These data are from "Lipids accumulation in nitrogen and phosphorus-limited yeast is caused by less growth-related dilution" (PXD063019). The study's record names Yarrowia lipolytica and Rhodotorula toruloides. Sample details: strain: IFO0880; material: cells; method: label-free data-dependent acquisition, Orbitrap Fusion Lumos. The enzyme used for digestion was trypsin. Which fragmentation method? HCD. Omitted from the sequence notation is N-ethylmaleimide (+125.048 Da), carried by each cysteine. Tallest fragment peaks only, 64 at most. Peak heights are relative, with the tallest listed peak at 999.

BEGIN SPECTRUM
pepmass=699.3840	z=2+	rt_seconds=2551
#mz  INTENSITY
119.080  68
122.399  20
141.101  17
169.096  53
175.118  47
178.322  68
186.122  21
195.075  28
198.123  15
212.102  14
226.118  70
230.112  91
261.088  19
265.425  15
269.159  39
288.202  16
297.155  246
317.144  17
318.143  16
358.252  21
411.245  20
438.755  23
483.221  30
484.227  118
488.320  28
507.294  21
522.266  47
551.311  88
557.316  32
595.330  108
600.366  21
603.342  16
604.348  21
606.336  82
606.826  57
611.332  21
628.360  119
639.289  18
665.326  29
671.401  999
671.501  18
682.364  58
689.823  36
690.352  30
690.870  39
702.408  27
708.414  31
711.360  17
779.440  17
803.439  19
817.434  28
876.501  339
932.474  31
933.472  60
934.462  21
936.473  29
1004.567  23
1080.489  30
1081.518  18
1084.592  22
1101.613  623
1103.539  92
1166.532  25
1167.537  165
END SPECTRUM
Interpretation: PAQPQPALPSHVR, confident, 99%
Formula: C62H100N20O17
Calculated monoisotopic mass: 1396.7575 Da
Precursor mass error: -2.9 ppm
What each peak is:
1101.613	y10
876.501	y8
297.155	b3
595.330	y5
551.311	y10²⁺
606.336	y11-H2O²⁺
226.118	int. QP
606.826	y11-NH3²⁺
169.096	b2
175.118	y1
522.266	b5
690.870	p-NH3²⁺
269.159	a3
708.414	y6
690.352	b7
438.755	y8²⁺
1004.567	y9
1084.592	y10-NH3
507.294	int. PQPAL
411.245	y3
803.439	b8
141.101	a2
198.123	int. QP-CO